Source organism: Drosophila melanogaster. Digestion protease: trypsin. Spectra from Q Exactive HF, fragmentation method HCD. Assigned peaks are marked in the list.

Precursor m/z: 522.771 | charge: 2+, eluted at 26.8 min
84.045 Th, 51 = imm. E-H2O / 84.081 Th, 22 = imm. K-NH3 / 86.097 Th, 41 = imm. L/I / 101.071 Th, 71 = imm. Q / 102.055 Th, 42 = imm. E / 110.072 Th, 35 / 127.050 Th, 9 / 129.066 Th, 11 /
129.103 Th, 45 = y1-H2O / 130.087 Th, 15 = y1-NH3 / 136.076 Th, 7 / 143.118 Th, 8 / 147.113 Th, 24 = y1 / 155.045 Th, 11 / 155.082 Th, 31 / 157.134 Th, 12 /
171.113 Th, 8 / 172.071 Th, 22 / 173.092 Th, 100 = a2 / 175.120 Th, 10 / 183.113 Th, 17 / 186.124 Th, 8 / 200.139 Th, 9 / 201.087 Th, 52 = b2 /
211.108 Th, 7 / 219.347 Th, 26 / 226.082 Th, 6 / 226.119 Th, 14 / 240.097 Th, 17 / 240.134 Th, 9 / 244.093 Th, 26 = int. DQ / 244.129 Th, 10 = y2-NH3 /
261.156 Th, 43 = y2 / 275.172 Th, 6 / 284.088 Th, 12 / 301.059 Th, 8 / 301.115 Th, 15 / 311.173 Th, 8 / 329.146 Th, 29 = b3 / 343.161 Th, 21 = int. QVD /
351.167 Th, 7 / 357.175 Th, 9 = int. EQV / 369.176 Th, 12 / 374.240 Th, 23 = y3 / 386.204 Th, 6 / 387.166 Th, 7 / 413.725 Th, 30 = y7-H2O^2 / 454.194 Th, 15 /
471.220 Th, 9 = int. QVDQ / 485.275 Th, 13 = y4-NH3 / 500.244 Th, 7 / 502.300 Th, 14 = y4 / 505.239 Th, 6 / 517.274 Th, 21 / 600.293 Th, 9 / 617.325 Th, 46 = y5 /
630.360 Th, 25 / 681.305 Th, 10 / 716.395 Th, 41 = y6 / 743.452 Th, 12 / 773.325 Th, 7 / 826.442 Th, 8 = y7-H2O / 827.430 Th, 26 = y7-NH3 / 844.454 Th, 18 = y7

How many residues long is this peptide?
9 residues.

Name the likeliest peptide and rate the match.
AEQVDQLNK
Match confidence: 99%
Competing matches: none

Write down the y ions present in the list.
y1, y2, y3, y4, y5, y6 and y7.

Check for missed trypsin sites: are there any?
The peptide contains none.

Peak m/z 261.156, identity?
Identity of m/z 261.156: y2 - the last 2 residues (NK), charge 1+.

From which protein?
Myosin heavy chain, muscle (Mhc, P05661), residues 1203 to 1211 (shared; other genes: 2).